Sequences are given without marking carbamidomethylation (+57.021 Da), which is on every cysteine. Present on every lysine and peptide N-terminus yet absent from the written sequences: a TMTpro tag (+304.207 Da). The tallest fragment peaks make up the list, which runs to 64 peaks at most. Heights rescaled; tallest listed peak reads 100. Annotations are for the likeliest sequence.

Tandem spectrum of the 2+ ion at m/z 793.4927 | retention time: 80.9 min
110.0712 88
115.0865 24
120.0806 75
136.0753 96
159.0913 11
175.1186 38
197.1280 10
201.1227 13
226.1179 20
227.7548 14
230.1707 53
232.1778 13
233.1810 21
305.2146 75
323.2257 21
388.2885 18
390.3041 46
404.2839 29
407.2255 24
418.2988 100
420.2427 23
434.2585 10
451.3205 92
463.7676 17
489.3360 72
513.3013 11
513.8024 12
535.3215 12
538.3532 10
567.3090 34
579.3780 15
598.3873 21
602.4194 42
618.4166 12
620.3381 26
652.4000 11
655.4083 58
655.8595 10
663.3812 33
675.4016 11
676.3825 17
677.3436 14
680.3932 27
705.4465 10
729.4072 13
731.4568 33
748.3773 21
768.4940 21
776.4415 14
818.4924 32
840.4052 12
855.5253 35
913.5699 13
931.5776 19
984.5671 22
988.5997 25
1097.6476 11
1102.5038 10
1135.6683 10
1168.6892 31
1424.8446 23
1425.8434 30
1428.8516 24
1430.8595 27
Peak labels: y1 at 451.32, y2 at 598.39, y3 at 655.41, y4 at 768.49, y5 at 855.53, y6 at 984.57, y7 at 1097.65, y8 at 1168.69, b1 at 418.30, b2 at 489.34, b3 at 602.42, b4 at 731.46, b5 at 818.49, b6 at 931.58, b7 at 988.60, b8 at 1135.67, b6-H2O at 913.57, a1 at 390.30, internal SL at 201.12, immonium F at 120.08, whole tag at 305.21
Top candidate: IAIESLGFK (very strong)
Error: -1.8 ppm
Explained intensity: 47%
Protein match: S-adenosylmethionine sensor upstream of mTORC1 (SAMTOR, Q1RMZ1)
Location: 295-303
Organism: Homo sapiens
Precursor neutral mass: 1584.971 Da
Stretches of unproven order: none

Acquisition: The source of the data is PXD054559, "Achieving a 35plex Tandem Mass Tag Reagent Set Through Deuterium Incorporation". Biological source: Homo sapiens. Experimental condition: material: cells. Proteins were subjected to digestion with trypsin. Fragmentation technique: HCD.